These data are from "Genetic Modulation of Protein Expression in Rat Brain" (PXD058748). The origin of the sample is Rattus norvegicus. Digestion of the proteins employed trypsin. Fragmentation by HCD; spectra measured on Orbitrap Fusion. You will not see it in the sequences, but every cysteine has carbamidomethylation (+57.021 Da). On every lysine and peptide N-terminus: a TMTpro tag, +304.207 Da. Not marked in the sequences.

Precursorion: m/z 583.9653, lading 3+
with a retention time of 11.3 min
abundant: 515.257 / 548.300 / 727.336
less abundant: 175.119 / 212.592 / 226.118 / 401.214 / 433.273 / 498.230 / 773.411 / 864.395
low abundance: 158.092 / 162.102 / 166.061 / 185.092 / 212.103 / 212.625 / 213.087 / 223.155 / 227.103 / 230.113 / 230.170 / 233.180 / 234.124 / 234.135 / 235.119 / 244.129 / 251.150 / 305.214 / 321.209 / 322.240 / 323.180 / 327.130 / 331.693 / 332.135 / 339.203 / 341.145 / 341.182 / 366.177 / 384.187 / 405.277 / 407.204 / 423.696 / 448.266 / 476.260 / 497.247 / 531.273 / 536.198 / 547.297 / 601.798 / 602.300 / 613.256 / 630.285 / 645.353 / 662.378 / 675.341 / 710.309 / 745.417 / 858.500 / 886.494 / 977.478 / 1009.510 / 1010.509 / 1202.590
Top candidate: QDPQLHPDNPER
Estimated probability: 0.99
Other possibilities: -
Modifications: only the fixed ones | Mass error: -1.5 ppm | Bonds covered: 10 of 11 | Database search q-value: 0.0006 | Neutral mass: 1748.874 Da
Matched peaks: {"y1-NH3+": 158.092, "y1+": 175.119, "internal-DP-CO": 185.092, "internal-NP": 212.103, "internal-DP": 213.087, "internal-LH-CO": 223.155, "internal-PQ": 226.118, "internal-PE": 227.103, "internal-HP": 235.119, "internal-LH": 251.150, "whole tag": 305.214, "internal-PDN": 327.130, "internal-PQL": 339.203, "internal-DPQ": 341.145, "y3-NH3+": 384.187, "y3+": 401.214, "a1+": 405.277, "y7-H2O++": 423.696, "b1+": 433.273, "internal-PQLH": 476.260, "y4-H2O+": 497.247, "y4-NH3+": 498.230, "y4+": 515.257, "b2-NH3+": 531.273, "b2+": 548.300, "y10++": 601.798, "y10++ iso1": 602.300, "y5-NH3+": 613.256, "y5+": 630.285, "b3+": 645.353, "b9++": 675.341, "y6-NH3+": 710.309, "y6+": 727.336, "a4+": 745.417, "b4+": 773.411, "a5+": 858.500, "y7+": 864.395, "b5+": 886.494, "y8+": 977.478, "y10+": 1202.590}